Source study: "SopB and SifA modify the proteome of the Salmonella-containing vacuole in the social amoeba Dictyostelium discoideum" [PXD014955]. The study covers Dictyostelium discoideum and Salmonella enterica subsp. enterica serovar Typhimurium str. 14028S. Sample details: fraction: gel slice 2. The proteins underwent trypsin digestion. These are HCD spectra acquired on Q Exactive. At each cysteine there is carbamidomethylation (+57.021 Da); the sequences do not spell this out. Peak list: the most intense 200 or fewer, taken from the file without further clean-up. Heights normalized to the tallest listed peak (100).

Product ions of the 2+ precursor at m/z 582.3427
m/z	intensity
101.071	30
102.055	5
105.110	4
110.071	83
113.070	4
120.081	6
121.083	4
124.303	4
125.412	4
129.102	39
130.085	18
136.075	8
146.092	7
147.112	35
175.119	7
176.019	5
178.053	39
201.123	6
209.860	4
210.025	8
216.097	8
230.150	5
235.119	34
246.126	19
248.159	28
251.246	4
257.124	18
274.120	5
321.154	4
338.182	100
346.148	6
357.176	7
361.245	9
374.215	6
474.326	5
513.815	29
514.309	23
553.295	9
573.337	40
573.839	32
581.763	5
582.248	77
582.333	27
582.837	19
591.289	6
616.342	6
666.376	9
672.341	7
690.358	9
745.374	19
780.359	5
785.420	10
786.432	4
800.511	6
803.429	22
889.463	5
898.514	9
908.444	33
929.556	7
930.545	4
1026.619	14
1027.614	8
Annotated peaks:
- y1+, 147.112
- y2+, 248.159
- y3+, 361.245
- y4+, 474.326
- y7+, 800.511
- y8+, 929.556
- y9+, 1026.619
- y9++, 513.815
- b2+, 235.119
- b5+, 591.289
- b6+, 690.358
- b7+, 803.429
- y1-H2O+, 129.102
- y1-NH3+, 130.085
- y2-H2O+, 230.150
- b3-H2O+, 346.148
- b6-H2O+, 672.341
- b7-H2O+, 785.420
- b8-H2O+, 898.514
- prec-H2O++, 573.337
- internal EQV, 357.176
- internal PEQVV, 553.295
- internal PEQVVI, 666.376
- immonium Q, 101.071
- immonium E, 102.055
- immonium H, 110.071
- prec-H2O++ iso1, 573.839
- y9+ iso1, 1027.614
Proposed peptide: HPEQVVIITK (99%)
Elemental formula: C53H90N14O15
Share of listed intensity explained: 51%
Backbone bonds with an ion: 8 of 9
Precursor neutral mass: 1162.671 Da
Order not fixed by the main ion series: Q4-V5